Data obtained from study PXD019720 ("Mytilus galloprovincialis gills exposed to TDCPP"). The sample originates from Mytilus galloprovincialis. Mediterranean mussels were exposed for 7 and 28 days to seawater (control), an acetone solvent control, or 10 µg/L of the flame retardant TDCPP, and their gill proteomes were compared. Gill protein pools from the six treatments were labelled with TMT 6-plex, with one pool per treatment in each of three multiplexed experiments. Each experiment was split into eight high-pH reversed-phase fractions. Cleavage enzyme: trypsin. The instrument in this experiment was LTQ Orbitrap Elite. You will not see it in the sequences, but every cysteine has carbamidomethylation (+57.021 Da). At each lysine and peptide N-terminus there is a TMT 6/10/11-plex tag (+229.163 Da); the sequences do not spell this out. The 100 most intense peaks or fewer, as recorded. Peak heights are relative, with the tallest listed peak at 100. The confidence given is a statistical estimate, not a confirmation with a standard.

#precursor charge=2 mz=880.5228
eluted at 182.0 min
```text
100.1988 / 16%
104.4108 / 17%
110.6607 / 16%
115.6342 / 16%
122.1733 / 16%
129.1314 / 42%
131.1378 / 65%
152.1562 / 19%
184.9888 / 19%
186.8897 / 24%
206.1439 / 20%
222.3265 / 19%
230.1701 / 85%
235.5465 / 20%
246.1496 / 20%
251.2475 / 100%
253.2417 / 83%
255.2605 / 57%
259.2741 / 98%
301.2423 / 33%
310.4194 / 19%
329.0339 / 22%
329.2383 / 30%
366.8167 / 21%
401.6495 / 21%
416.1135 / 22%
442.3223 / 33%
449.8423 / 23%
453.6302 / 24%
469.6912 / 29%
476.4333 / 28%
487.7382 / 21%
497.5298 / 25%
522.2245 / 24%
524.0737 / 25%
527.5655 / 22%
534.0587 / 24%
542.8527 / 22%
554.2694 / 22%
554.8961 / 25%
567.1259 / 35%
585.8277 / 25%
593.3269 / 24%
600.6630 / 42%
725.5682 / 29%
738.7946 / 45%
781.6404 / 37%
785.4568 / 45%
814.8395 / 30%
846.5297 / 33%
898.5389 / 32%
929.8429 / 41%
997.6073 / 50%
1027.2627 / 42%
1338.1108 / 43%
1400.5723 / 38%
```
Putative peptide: VLVDELVAVGCK (prob. 0.90)
Calculated monoisotopic mass: 1759.0319 Da | Error: -0.5 ppm | Explained intensity: 24%
Identified fragments:
reporter 129.1314
reporter 131.1378
whole tag 230.1701
a1+ 301.2423
b1+ 329.2383
b2+ 442.3223
y3+ 593.3269
b5+ 785.4568
b6+ 898.5389
b7+ 997.6073